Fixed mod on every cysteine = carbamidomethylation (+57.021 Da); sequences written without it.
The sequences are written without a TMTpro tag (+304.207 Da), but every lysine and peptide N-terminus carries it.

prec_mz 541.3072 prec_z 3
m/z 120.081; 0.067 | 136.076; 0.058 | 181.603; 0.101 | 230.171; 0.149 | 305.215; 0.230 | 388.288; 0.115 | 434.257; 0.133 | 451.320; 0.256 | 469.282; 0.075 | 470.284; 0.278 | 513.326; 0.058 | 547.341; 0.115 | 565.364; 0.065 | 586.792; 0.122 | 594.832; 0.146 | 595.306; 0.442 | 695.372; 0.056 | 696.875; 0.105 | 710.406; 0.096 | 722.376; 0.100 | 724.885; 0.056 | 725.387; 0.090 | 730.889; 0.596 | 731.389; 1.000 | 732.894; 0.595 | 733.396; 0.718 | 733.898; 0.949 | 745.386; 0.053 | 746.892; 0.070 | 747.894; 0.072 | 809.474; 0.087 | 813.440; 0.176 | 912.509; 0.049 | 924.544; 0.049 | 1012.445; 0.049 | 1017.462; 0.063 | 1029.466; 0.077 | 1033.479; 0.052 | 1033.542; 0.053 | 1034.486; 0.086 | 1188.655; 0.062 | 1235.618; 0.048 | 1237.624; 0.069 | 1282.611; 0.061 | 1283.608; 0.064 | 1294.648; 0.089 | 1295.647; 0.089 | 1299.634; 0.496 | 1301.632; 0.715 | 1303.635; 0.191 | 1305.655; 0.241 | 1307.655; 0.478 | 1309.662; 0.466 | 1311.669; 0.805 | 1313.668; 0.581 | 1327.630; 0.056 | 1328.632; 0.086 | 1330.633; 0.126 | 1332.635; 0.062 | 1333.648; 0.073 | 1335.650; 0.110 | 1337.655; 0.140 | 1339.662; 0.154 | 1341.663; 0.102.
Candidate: ELYVPENK with a sodium ion in place of a proton (+21.982 Da) (unlocalised)
ID confidence: toss-up
Also possible: none
Neutral mass: 1620.900 Da
Assigned peaks: 136.08 imm Y | 305.22 intact tag | 434.26 b1 | 451.32 y1 | 547.34 b2 | 565.36 y2 | 594.83 y7²⁺ | 710.41 b3 | 809.47 b4 | 813.44 y4 | 912.51 y5 | 1188.66 y7

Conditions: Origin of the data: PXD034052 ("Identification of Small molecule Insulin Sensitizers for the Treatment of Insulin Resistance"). Sample species: Mus musculus. Digest: trypsin. The instrument was Orbitrap Eclipse, and the fragmentation method was HCD.